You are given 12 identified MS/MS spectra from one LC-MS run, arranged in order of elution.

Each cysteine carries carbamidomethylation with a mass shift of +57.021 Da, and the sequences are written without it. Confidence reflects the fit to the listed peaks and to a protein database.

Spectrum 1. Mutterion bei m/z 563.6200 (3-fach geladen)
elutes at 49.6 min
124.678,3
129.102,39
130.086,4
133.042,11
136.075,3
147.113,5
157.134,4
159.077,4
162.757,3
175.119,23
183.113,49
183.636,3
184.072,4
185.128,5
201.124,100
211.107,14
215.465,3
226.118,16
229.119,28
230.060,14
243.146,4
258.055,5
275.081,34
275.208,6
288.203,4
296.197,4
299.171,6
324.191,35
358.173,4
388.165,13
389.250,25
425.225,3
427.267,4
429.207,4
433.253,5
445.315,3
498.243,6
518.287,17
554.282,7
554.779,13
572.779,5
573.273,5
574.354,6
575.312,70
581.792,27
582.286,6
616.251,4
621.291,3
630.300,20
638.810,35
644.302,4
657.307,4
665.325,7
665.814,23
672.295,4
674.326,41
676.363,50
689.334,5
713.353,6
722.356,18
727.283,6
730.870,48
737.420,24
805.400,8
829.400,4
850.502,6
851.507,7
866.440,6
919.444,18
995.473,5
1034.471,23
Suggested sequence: EVLANKDNETGETIR, confident
Molecular formula: C69H117N21O28
Monoisotopic mass: 1687.8377 Da
Error: +0.3 ppm
Protein: Stress-70 protein, mitochondrial (NEMVEDRAFT_v1g86017, A7RLN7)
Precursor neutral mass: 1687.838 Da
Peak annotations: {"201.124": "a2", "575.312": "y5", "676.363": "y6", "730.870": "y13++", "674.326": "y12++", "324.191": "b3-H2O", "638.810": "y11++", "229.119": "b2", "581.792": "y10++", "389.250": "y3", "665.814": "y12-NH3++", "1034.471": "y9", "175.119": "y1", "630.300": "y11-NH3++", "722.356": "y13-NH3++", "919.444": "y8", "518.287": "y4", "211.107": "b2-H2O", "805.400": "y7", "665.325": "y12-H2O++", "866.440": "b8-H2O", "299.171": "LAN internal", "498.243": "b9-H2O++", "572.779": "y10-H2O++", "185.128": "LA internal", "995.473": "b9-H2O", "573.273": "y10-NH3++", "358.173": "NKD internal", "288.203": "y2", "427.267": "LANK internal", "157.134": "LA-CO internal", "243.146": "NK internal", "159.077": "TG internal", "429.207": "ANKD internal"}

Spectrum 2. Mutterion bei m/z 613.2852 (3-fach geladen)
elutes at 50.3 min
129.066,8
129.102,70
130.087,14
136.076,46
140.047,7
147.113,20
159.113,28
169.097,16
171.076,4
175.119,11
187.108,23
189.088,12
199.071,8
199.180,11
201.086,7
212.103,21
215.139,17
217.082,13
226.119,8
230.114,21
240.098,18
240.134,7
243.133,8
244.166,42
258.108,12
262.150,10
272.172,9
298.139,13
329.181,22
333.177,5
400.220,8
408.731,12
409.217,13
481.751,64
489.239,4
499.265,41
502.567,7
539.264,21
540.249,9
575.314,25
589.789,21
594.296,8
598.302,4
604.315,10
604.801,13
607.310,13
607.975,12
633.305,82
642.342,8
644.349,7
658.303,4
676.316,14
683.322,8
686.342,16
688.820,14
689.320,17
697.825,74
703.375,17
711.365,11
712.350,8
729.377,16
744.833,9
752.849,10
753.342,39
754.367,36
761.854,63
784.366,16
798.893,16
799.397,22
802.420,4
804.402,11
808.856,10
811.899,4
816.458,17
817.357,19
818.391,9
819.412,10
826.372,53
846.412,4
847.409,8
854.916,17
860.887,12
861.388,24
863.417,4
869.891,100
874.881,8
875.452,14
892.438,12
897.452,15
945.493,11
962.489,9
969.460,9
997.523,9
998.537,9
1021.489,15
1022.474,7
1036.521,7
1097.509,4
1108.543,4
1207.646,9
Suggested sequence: VSEQESTDYFHSRPR, confident
Molecular formula: C78H116N24O28
Monoisotopic mass: 1836.8391 Da
Error: -2.9 ppm
Protein: pyridoxal 5'-phosphate synthase (NEMVEDRAFT_v1g80869, A7RG83)
Precursor neutral mass: 1836.834 Da
Peak annotations: {"869.891": "y14++", "633.305": "y10++", "697.825": "y11++", "481.751": "y7++", "761.854": "y12++", "826.372": "y13++", "136.076": "imm(Y)", "753.342": "y12-NH3++", "159.113": "a2", "861.388": "y14-H2O++ 13C", "187.108": "b2", "230.114": "EQ-CO internal", "539.264": "y8++", "589.789": "y9++", "240.098": "EQ-H2O internal", "689.320": "y11-H2O++ 13C", "169.097": "b2-H2O", "688.820": "y11-H2O++", "298.139": "b3-H2O", "217.082": "SE internal", "189.088": "ST internal", "258.108": "EQ internal", "860.887": "y14-H2O++", "175.119": "y1", "752.849": "y12-H2O++", "272.172": "y2", "962.489": "y7", "400.220": "y6++", "199.071": "SE-H2O internal", "171.076": "ST-H2O internal"}

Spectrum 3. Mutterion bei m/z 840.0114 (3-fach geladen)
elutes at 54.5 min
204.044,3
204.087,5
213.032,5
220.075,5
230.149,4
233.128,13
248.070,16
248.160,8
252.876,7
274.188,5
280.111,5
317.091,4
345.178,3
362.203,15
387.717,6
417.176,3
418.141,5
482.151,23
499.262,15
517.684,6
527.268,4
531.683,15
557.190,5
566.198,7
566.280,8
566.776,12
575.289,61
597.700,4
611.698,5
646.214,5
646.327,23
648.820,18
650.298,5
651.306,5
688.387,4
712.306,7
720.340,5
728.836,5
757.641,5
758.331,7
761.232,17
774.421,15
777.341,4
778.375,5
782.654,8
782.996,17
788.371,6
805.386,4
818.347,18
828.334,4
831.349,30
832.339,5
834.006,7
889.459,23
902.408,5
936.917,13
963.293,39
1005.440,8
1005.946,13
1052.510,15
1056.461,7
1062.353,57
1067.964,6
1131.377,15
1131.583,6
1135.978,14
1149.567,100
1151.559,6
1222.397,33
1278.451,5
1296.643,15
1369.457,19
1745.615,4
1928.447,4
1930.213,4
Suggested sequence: SCCTHDSDVCFPYDKFHNTK, confident
Molecular formula: C106H152N30O36S3
Monoisotopic mass: 2517.0148 Da
Error: -1.0 ppm
Protein: Tetraspanin (NEMVEDRAFT_v1g237418, A7SPQ7)
Precursor neutral mass: 2517.012 Da
Peak annotations: {"1149.567": "y9", "575.289": "y9++", "1062.353": "b9", "963.293": "b8", "1222.397": "b10", "646.327": "y5", "482.151": "b8++", "889.459": "y7", "1369.457": "b11", "648.820": "y10++", "761.232": "b6", "248.070": "b2", "774.421": "y6", "362.203": "y3", "499.262": "y4", "531.683": "b9++", "1296.643": "y10", "1052.510": "y8", "1135.978": "y18++", "936.917": "y15++", "1005.946": "y16++ 13C", "566.776": "y9-NH3++", "566.280": "y9-H2O++", "248.160": "y2", "1005.440": "y16++", "834.006": "prec-H2O+++", "387.717": "y6++", "788.371": "PYDKFH internal", "611.698": "b10++", "778.375": "y12++", "646.214": "b5", "728.836": "y11++", "220.075": "a2", "230.149": "y2-H2O", "345.178": "y3-NH3"}

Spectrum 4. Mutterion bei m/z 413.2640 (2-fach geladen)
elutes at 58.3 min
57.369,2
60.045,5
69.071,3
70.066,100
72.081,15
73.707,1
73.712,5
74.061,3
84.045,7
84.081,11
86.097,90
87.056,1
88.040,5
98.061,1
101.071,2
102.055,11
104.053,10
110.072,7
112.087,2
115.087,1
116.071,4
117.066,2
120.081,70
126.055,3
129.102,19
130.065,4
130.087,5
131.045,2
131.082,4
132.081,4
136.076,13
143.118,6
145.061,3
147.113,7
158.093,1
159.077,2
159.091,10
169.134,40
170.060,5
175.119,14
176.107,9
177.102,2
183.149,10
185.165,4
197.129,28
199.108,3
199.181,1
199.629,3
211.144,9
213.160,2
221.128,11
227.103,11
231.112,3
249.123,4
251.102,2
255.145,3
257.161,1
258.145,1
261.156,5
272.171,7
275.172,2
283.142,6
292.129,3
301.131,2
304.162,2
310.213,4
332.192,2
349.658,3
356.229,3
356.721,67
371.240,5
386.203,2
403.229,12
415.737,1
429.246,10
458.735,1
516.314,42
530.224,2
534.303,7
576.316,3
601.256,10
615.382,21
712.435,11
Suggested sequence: IPVIVER, confident
Molecular formula: C38H68N10O10
Monoisotopic mass: 824.5120 Da
Error: +1.8 ppm
Precursor neutral mass: 824.513 Da
Peak annotations: {"70.066": "imm(P)", "86.097": "imm(L/I)", "356.721": "y6++", "516.314": "y4", "169.134": "PV-CO internal", "197.129": "PV internal", "615.382": "y5", "72.081": "imm(V)", "175.119": "y1", "403.229": "y3", "102.055": "imm(E)", "712.435": "y6", "183.149": "a2", "211.144": "b2", "84.045": "imm(E-H2O)", "310.213": "b3", "185.165": "VI-CO internal", "112.087": "imm(R-NH3)", "386.203": "y3-NH3", "213.160": "VI internal", "304.162": "y2", "158.093": "y1-NH3"}

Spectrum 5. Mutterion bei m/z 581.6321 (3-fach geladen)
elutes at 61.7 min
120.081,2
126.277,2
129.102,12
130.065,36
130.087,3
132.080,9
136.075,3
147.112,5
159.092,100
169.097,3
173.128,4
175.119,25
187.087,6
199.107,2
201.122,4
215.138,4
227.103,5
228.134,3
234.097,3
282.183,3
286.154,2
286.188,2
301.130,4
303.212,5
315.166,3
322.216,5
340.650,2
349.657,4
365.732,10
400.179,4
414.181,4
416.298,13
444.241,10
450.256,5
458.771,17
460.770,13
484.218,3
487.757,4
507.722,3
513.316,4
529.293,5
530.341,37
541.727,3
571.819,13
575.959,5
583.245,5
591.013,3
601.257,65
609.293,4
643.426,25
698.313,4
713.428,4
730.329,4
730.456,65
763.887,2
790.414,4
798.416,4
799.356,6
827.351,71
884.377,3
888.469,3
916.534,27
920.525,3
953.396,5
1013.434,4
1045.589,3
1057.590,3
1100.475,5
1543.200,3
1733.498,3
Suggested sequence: AEREDPEWSLNIKR, confident
Molecular formula: C75H119N23O25
Monoisotopic mass: 1741.8747 Da
Error: -0.2 ppm
Protein: Vitellogenin (NEMVEDRAFT_v1g205229, A7S177)
Precursor neutral mass: 1741.874 Da
Peak annotations: {"159.092": "imm(W)", "827.351": "b7", "601.257": "b5", "730.456": "y6", "530.341": "y4", "916.534": "y7", "643.426": "y5", "175.119": "y1", "458.771": "y7++", "416.298": "y3", "571.819": "y9++", "365.732": "y6++", "799.356": "a7", "227.103": "PE internal", "1100.475": "b9", "583.245": "b5-H2O", "575.959": "prec-NH3+++", "450.256": "y7-NH3++", "303.212": "y2", "322.216": "y5++", "349.657": "b6++", "414.181": "b7++", "698.313": "b6", "513.316": "y4-NH3", "201.122": "SL internal", "173.128": "SL-CO internal", "301.130": "b5++", "1013.434": "b8", "713.428": "y6-NH3", "1045.589": "y8", "541.727": "b9-H2O++", "315.166": "SLN internal", "228.134": "LN internal", "199.107": "PE-CO internal", "286.188": "y2-NH3", "340.650": "b6-H2O++"}

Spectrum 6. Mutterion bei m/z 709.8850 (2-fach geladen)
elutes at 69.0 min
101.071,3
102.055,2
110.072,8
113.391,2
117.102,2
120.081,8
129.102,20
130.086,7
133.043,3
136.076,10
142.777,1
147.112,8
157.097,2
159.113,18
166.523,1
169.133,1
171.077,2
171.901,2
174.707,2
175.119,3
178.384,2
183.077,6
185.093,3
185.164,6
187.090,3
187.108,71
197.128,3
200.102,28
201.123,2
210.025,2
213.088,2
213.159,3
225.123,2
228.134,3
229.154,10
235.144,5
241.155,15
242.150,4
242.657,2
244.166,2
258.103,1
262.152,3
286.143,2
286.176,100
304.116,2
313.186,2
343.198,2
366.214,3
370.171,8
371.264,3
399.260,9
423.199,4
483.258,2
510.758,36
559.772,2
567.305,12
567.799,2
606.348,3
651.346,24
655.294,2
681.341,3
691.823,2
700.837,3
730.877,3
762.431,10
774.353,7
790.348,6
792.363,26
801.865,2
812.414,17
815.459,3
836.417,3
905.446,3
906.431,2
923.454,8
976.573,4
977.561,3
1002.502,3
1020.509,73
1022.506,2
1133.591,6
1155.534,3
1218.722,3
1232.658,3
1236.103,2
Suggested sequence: SVVLPSGQPTSHPI, confident
Molecular formula: C63H103N17O20
Monoisotopic mass: 1417.7565 Da
Error: -0.8 ppm
Protein: Cysteine and tyrosine-rich protein 1 (NEMVEDRAFT_v1g237973, A7RFZ9)
Precursor neutral mass: 1417.755 Da
Peak annotations: {"286.176": "b3", "1020.509": "y10", "187.108": "b2", "510.758": "y10++", "651.346": "y6", "159.113": "a2", "567.305": "y11++", "229.154": "y2", "399.260": "b4", "110.072": "imm(H)", "923.454": "y9", "370.171": "PSGQ internal", "185.164": "VL-CO internal", "1133.591": "y11", "423.199": "PTSH internal", "185.093": "PS internal", "213.159": "VL internal", "371.264": "a4", "1232.658": "y12", "905.446": "y9-H2O", "366.214": "y3", "101.071": "imm(Q)", "1002.502": "y10-H2O", "836.417": "y8", "906.431": "y9-NH3", "157.097": "PS-CO internal"}

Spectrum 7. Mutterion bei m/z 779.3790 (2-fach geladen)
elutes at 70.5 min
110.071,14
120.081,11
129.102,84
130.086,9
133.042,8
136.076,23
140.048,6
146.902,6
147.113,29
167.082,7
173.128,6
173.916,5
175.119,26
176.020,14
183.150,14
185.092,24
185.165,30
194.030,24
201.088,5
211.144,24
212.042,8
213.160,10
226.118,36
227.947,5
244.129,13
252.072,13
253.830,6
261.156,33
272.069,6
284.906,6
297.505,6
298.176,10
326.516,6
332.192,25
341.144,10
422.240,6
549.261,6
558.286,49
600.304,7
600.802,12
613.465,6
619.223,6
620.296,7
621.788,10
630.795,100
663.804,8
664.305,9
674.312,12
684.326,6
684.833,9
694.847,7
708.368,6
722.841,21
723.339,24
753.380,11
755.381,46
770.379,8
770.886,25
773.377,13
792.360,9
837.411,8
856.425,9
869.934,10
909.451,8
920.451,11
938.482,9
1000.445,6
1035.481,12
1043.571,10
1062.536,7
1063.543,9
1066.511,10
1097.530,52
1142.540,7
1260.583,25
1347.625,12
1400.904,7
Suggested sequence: LPSPQDFNTPEANK, confident
Molecular formula: C68H104N18O24
Monoisotopic mass: 1556.7471 Da
Error: -2.3 ppm
Protein: Lysine--tRNA ligase (NEMVEDRAFT_v1g228574, A7RR97)
Precursor neutral mass: 1556.743 Da
Peak annotations: {"630.795": "y11++", "129.102": "y1-H2O", "1097.530": "b10", "558.286": "y5", "226.118": "PQ internal", "261.156": "y2", "147.113": "y1", "1260.583": "y11", "332.192": "y3", "211.144": "b2", "723.339": "y13++ 13C", "185.092": "PS internal", "722.841": "y13++", "183.150": "a2", "773.377": "y7", "244.129": "y2-NH3", "674.312": "y12++", "1347.625": "y12", "1035.481": "y9", "920.451": "y8", "120.081": "imm(F)", "298.176": "b3", "621.788": "y11-H2O++", "341.144": "PQD internal", "130.086": "y1-NH3", "770.379": "prec-H2O++", "167.082": "PS-H2O internal", "201.088": "EA internal"}

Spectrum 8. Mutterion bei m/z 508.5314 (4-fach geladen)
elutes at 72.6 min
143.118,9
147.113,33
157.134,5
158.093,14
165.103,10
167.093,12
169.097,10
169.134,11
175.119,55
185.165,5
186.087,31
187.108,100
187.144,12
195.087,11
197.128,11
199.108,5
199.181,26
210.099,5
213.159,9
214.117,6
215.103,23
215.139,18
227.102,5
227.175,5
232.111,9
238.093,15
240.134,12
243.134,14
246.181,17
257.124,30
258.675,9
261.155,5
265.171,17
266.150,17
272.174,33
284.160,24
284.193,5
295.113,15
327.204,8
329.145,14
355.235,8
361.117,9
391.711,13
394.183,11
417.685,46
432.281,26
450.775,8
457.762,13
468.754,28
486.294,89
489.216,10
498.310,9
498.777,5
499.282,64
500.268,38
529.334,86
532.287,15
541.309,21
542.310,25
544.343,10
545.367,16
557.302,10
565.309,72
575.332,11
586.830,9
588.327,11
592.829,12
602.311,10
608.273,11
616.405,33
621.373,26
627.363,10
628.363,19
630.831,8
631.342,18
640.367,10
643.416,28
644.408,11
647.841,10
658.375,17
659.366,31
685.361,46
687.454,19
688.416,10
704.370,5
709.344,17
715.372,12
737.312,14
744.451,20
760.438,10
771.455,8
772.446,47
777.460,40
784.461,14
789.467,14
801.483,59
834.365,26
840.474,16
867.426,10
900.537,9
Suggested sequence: GRVFAGAIKNDMLEPSVVK, confident
Molecular formula: C90H151N25O26S
Monoisotopic mass: 2030.0983 Da
Error: -0.9 ppm
Protein: FAS1 domain-containing protein (NEMVEDRAFT_v1g170371, A7SGF7)
Precursor neutral mass: 2030.096 Da
Peak annotations: {"529.334": "y5", "565.309": "b11++", "499.282": "b10-NH3++", "772.446": "b8", "147.113": "y1", "659.366": "b7", "432.281": "y4", "284.160": "PSV internal", "744.451": "a8", "246.181": "y2", "658.375": "y6", "266.150": "PSV-H2O internal", "265.171": "y5++", "588.327": "b6", "640.367": "y6-H2O", "489.216": "KNDM internal", "900.537": "b9", "361.117": "NDM internal", "630.831": "b12++", "771.455": "y7", "450.775": "b9++"}

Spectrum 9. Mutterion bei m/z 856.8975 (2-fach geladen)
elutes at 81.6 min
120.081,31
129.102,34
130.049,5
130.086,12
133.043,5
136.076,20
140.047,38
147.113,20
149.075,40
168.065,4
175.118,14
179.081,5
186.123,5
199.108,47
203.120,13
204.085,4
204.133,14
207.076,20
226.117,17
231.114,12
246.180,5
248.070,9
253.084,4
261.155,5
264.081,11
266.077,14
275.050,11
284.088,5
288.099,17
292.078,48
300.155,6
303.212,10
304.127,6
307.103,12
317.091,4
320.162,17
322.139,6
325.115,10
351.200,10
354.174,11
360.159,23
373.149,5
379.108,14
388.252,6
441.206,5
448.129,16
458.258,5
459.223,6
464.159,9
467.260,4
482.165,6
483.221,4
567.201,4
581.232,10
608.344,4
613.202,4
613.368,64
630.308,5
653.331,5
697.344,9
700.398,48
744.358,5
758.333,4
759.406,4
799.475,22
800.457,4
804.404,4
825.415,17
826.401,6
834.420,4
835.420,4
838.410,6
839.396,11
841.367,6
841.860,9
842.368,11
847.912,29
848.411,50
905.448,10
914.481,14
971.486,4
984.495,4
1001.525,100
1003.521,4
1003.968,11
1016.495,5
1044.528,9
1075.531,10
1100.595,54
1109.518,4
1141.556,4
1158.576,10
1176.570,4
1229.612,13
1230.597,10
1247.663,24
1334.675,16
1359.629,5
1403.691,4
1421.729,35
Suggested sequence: MCSSFVSDVSPQQLK, fairly confident
Molecular formula: C72H117N19O25S2
Monoisotopic mass: 1711.7909 Da
Error: -6.1 ppm
Protein: Structural maintenance of chromosomes protein (NEMVEDRAFT_v1g106520, A7S6N1)
Precursor neutral mass: 1711.780 Da
Peak annotations: {"1001.525": "y9", "613.368": "y5", "1100.595": "y10", "292.078": "b2", "700.398": "y6", "1421.729": "y13", "129.102": "y1-H2O", "120.081": "imm(F)", "1247.663": "y11", "799.475": "y7", "147.113": "y1", "226.117": "PQ internal", "1334.675": "y12", "448.129": "b4-H2O", "914.481": "y8", "379.108": "b3", "130.086": "y1-NH3", "264.081": "a2", "354.174": "PQQ internal", "248.070": "CS internal", "388.252": "y3", "322.139": "SSF internal", "304.127": "SSF-H2O internal", "133.043": "imm(C(cam))", "441.206": "SPQQ internal", "613.202": "b5", "984.495": "y9-NH3", "467.260": "PQQL internal", "1403.691": "y13-H2O"}

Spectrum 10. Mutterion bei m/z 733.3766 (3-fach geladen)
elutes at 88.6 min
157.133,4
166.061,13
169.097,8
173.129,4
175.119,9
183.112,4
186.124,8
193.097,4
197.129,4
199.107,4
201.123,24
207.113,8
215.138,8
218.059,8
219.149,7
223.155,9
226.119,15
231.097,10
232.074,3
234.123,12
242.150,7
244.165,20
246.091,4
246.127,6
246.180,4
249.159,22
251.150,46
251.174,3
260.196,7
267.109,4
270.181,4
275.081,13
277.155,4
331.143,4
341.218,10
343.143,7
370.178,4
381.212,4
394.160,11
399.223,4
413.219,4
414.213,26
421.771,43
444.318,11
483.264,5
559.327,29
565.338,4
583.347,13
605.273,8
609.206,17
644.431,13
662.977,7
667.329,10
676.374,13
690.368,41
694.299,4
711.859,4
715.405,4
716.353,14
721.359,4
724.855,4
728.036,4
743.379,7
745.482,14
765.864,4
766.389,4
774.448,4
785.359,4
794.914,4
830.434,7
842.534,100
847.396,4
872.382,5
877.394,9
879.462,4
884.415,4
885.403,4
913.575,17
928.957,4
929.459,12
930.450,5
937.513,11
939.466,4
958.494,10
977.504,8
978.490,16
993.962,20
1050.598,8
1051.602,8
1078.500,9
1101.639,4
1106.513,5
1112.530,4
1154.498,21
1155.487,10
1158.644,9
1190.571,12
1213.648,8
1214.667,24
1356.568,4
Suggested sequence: VKECCLSYGGMAPTTVIALK, fairly confident
Molecular formula: C95H160N24O29S3
Monoisotopic mass: 2197.0945 Da
Error: +6.1 ppm
Protein: FAD-binding PCMH-type domain-containing protein (NEMVEDRAFT_v1g247647, A7SVJ7)
Precursor neutral mass: 2197.108 Da
Peak annotations: {"842.534": "y8", "421.771": "y8++", "1154.498": "b10", "913.575": "y9", "745.482": "y7", "644.431": "y6", "583.347": "PTTVIA internal", "444.318": "y4", "1158.644": "y12", "877.394": "b7", "260.196": "y2", "1356.568": "b12", "399.223": "PTTV internal", "1101.639": "y11", "246.091": "GGM internal"}

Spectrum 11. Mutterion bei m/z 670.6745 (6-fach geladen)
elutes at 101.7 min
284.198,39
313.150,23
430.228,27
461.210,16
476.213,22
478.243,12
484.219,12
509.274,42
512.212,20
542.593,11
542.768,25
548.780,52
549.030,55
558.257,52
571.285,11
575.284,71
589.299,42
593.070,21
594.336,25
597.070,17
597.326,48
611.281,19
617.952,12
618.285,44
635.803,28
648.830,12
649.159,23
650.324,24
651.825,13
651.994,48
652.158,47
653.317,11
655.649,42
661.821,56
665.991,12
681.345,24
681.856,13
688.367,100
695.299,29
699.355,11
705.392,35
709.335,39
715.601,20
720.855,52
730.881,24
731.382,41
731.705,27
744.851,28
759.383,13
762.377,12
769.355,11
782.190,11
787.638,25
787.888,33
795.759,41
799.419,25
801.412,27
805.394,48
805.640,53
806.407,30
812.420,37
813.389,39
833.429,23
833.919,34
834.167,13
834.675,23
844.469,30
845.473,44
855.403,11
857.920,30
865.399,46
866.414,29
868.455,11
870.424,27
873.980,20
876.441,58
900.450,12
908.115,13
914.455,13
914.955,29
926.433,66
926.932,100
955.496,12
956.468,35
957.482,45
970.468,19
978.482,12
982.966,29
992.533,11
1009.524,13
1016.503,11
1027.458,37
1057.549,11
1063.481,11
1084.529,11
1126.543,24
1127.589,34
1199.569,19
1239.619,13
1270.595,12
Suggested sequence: IPQSYVIATSTHIDVSDVKLPEHAFADESYFKGEPK, fairly confident
Molecular formula: C183H276N44O58
Monoisotopic mass: 4018.0000 Da
Error: +0.8 ppm
Protein: Large ribosomal subunit protein eL6 (NEMVEDRAFT_v1g236919, A7S4S4)
Precursor neutral mass: 4018.003 Da
Peak annotations: {"926.932": "y16++ 13C", "688.367": "b6", "575.284": "PQSYV internal", "926.433": "y16++", "651.994": "y35^6 13C", "652.158": "y35^6 13C2", "655.649": "y17+++", "589.299": "b5", "731.382": "y19+++", "813.389": "y14++", "709.335": "y12++", "284.198": "VIA internal", "705.392": "y6", "982.966": "y17++", "744.851": "y13++", "635.803": "y11++", "430.228": "y4", "542.768": "y9++", "313.150": "PQS internal", "476.213": "PQSY internal", "1199.569": "y10", "914.455": "b17++", "651.825": "y35^6", "617.952": "y16+++", "955.496": "y8", "478.243": "y8++", "1270.595": "y11", "571.285": "b5-H2O", "542.593": "y14+++", "868.455": "y7", "1084.529": "y9"}

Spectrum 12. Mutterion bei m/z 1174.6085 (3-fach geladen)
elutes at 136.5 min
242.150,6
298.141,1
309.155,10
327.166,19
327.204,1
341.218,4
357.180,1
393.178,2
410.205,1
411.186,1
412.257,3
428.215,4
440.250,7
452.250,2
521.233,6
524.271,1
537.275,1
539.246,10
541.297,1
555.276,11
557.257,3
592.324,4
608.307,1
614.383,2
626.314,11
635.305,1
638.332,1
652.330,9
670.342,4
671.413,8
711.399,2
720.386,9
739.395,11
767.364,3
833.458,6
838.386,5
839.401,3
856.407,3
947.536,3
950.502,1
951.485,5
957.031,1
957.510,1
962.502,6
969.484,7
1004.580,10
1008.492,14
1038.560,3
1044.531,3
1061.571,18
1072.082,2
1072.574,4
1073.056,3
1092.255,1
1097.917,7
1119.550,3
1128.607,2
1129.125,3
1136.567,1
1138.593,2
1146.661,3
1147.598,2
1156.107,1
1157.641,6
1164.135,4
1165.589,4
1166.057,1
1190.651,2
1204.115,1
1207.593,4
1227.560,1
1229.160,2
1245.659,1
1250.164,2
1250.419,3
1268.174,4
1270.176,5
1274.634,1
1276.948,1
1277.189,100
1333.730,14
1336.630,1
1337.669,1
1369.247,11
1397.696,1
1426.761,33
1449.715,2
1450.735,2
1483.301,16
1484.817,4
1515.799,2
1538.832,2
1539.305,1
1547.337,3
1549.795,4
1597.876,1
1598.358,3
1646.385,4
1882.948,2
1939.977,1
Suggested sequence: ETPTQIDAIPEAITELQRPVEADFSVGPSGLIK, fairly confident
Molecular formula: C156H253N39O53
Monoisotopic mass: 3520.8301 Da
Error: -7.5 ppm
Protein: Vitellogenin (NEMVEDRAFT_v1g205229, A7S177)
Precursor neutral mass: 3520.804 Da
Peak annotations: {"1277.189": "y24++", "1426.761": "y27++", "327.166": "PTQ internal", "1483.301": "y28++", "1333.730": "y25++", "1369.247": "y26++", "626.314": "PTQIDA internal", "555.276": "PTQID internal", "1004.580": "y10", "309.155": "PTQ-H2O internal", "539.246": "b5-H2O", "652.330": "b6-H2O", "671.413": "y7", "440.250": "PTQI internal", "1097.917": "y31+++", "969.484": "b9", "242.150": "QI internal", "838.386": "b8-H2O", "951.485": "b9-H2O", "1164.135": "y22++", "670.342": "b6", "1646.385": "y31++", "428.215": "TPTQ internal", "1072.574": "y20++ 13C", "1268.174": "y24-H2O++", "767.364": "b7-H2O", "856.407": "b8", "557.257": "b5", "1547.337": "y29++", "1190.651": "y12", "1515.799": "y15", "1072.082": "y20++", "1128.607": "y21++", "1538.832": "y29-NH3++", "614.383": "y6", "411.186": "b4-H2O", "957.031": "y18++", "1597.876": "y30++", "357.180": "QID internal", "298.141": "PEA internal", "327.204": "y7-H2O++"}

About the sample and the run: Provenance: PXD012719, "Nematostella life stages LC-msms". Sample origin: Nematostella vectensis. Proteolysis was carried out with trypsin. MS instrument: Q Exactive | fragmentation: HCD.